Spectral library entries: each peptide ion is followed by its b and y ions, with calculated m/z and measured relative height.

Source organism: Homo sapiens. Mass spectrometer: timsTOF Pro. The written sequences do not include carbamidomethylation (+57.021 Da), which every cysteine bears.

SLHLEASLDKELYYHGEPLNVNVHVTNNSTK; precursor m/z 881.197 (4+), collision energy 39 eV
248.160 : 682 <y2>
338.182 : 565 <b3>
450.730 : 662 <y8^2+>
451.266 : 506 <b4>
557.286 : 383 <y10^2+>
563.278 : 805 <y5>
580.309 : 377 <b5>
651.346 : 903 <b6>
664.326 : 766 <y6>
668.859 : 1000 <b12^2+>
720.384 : 578 <y13^2+>
738.378 : 383 <b7>
750.391 : 740 <b13^2+>
763.394 : 506 <y7>
768.910 : 487 <y14^2+>
831.922 : 818 <b14^2+>
833.431 : 442 <y15^2+>
900.452 : 370 <b15^2+>
900.453 : 299 <y8>
930.472 : 240 <y17^2+>
966.489 : 234 <b9>
993.484 : 571 <b17^2+>
999.522 : 442 <y9>
1012.003 : 610 <y18^2+>
1093.535 : 461 <y19^2+>
1098.552 : 480 <b19^2+>
1113.565 : 493 <y10>
1155.574 : 559 <b20^2+>
1205.108 : 468 <b21^2+>
1214.598 : 708 <y21^2+>
1223.627 : 221 <b11>
1336.159 : 416 <y23^2+>
1336.711 : 409 <b12>

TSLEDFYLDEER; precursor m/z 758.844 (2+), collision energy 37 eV
431.214 : 471 <b4>
433.204 : 1000 <y3>
546.241 : 349 <b5>
548.231 : 714 <y4>
661.315 : 418 <y5>
824.378 : 407 <y6>
856.372 : 238 <b7>
969.456 : 577 <b8>
971.447 : 222 <y7>
1084.483 : 296 <b9>
1086.474 : 640 <y8>
1215.516 : 635 <y9>

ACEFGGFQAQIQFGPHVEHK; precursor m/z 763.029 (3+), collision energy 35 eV
232.075 : 469 <b2>
284.172 : 913 <y2>
361.118 : 531 <b3>
508.186 : 569 <b4>
512.283 : 363 <y4>
565.208 : 600 <b5>
596.317 : 1000 <y10^2+>
622.229 : 462 <b6>
649.342 : 194 <y5>
695.865 : 694 <y12^2+>
746.394 : 169 <y6>
759.894 : 519 <y13^2+>
769.297 : 513 <b7>
803.416 : 544 <y7>
833.428 : 631 <y14^2+>
861.939 : 669 <y15^2+>
890.450 : 538 <y16^2+>
897.356 : 125 <b8>
950.484 : 381 <y8>
963.984 : 506 <y17^2+>
1028.505 : 750 <y18^2+>
1078.543 : 500 <y9>
1191.627 : 419 <y10>
1209.536 : 156 <b11>
1319.686 : 413 <y11>

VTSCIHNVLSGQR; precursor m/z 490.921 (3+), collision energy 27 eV
360.199 : 522 <y3>
447.231 : 439 <y4>
455.746 : 1000 <y8^2+>
512.288 : 676 <y9^2+>
560.315 : 978 <y5>
592.304 : 665 <y10^2+>
635.820 : 802 <y11^2+>
659.383 : 154 <y6>
686.344 : 747 <y12^2+>
773.426 : 352 <y7>
812.372 : 313 <b7>
910.485 : 379 <y8>
1183.600 : 374 <y10>

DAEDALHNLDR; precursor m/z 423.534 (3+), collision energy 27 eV
316.114 : 506 <b3>
327.670 : 577 <y5^2+>
384.212 : 303 <y6^2+>
403.230 : 336 <y3>
431.141 : 523 <b4>
477.244 : 610 <y8^2+>
517.273 : 398 <y4>
577.283 : 332 <y10^2+>
654.332 : 1000 <y5>
767.416 : 266 <y6>
838.453 : 91 <y7>
953.480 : 315 <y8>

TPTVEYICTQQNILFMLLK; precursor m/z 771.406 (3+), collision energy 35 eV
504.321 : 454 <y4>
528.266 : 329 <b5>
651.390 : 408 <y5>
691.330 : 1000 <b6>
764.474 : 625 <y6>
804.414 : 559 <b7>
877.558 : 382 <y7>
964.444 : 79 <b8>
991.601 : 454 <y8>
1119.659 : 237 <y9>
1247.718 : 520 <y10>
1321.609 : 480 <b11>

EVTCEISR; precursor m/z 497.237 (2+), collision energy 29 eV
262.151 : 440 <y2>
375.235 : 572 <y3>
490.197 : 612 <b4>
504.278 : 380 <y4>
664.308 : 1000 <y5>
765.356 : 952 <y6>
864.424 : 296 <y7>

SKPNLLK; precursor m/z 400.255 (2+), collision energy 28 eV
260.197 : 644 <y2>
373.281 : 1000 <y3>
487.324 : 357 <y4>
540.314 : 331 <b5>
584.377 : 968 <y5>
653.398 : 312 <b6>
712.472 : 172 <y6>

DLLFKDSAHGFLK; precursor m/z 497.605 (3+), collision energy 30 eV
229.118 : 220 <b2>
260.197 : 246 <y2>
301.176 : 472 <y5^2+>
336.695 : 387 <y6^2+>
342.202 : 223 <b3>
410.216 : 312 <b7^2+>
437.725 : 482 <y8^2+>
464.287 : 443 <y4>
501.772 : 472 <y9^2+>
542.775 : 429 <b10^2+>
575.306 : 400 <y10^2+>
601.346 : 275 <y5>
616.309 : 364 <b11^2+>
617.366 : 354 <b5>
672.383 : 341 <y6>
732.393 : 282 <b6>
759.415 : 321 <y7>
819.425 : 239 <b7>
874.442 : 1000 <y8>
890.462 : 426 <b8>
1002.537 : 266 <y9>
1084.542 : 302 <b10>

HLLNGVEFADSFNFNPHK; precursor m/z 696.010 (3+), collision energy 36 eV
284.172 : 843 <y2>
364.234 : 51 <b3>
381.224 : 559 <y3>
382.208 : 660 <b7^2+>
452.227 : 634 <y7^2+>
478.277 : 310 <b4>
495.267 : 949 <y4>
535.299 : 1000 <b5>
634.367 : 868 <b6>
642.336 : 325 <y5>
662.309 : 548 <y11^2+>
756.379 : 269 <y6>
763.410 : 934 <b7>
796.381 : 574 <b14^2+>
853.402 : 239 <b15^2+>
903.447 : 320 <y7>
910.478 : 376 <b8>
981.515 : 340 <b9>
990.479 : 330 <y8>
1096.542 : 132 <b10>
1105.506 : 396 <y9>
1176.543 : 183 <y10>
1183.574 : 427 <b11>
1323.612 : 157 <y11>

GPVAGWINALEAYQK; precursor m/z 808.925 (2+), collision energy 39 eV
254.150 : 926 <b3>
325.187 : 515 <b4>
382.208 : 1000 <b5>
438.235 : 450 <y3>
509.272 : 475 <y4>
568.288 : 297 <b6>
638.314 : 203 <y5>
681.372 : 421 <b7>
751.398 : 327 <y6>
822.436 : 124 <y7>
866.452 : 352 <b9>
936.479 : 579 <y8>
1049.563 : 431 <y9>
1235.642 : 54 <y10>
1292.663 : 589 <y11>
1342.679 : 233 <b13>
1363.700 : 391 <y12>

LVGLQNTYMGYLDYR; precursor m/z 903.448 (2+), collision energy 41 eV
566.293 : 248 <y4>
726.414 : 897 <b7>
729.357 : 932 <y5>
786.378 : 1000 <y6>
917.419 : 410 <y7>
1020.518 : 359 <b9>
1295.573 : 521 <y10>

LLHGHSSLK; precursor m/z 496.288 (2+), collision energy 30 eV
364.234 : 594 <b3>
434.261 : 516 <y4>
571.320 : 641 <y5>
628.341 : 508 <y6>
732.379 : 688 <b7>
765.400 : 852 <y7>
878.484 : 1000 <y8>

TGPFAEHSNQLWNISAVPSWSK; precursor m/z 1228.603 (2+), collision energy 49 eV
603.277 : 612 <b6>
604.309 : 186 <y5>
703.377 : 682 <y6>
827.368 : 442 <b8>
861.446 : 1000 <y8>
1069.470 : 612 <b10>